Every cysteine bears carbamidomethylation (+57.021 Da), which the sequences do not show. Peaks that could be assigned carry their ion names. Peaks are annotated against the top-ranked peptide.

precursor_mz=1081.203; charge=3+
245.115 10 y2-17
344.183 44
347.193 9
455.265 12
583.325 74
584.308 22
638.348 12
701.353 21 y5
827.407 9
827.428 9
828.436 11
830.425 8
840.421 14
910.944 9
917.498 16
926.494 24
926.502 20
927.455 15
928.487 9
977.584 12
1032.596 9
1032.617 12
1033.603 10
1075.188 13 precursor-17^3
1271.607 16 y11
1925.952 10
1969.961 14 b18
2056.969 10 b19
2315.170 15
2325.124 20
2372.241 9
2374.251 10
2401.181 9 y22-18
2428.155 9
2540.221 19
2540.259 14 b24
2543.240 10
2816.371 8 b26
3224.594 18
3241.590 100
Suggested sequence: FREAGNFTISLEGTEGLFSNGQAIYLYDK selected as M+1
How sure: low
Alternatives: nothing close
Measured neutral mass: 3240.587 Da (M+1 peak)

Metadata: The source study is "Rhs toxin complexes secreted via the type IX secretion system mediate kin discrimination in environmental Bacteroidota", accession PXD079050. Sample from Chryseobacterium nematophagum. Digestion: trypsin. Which instrument? timsTOF HT.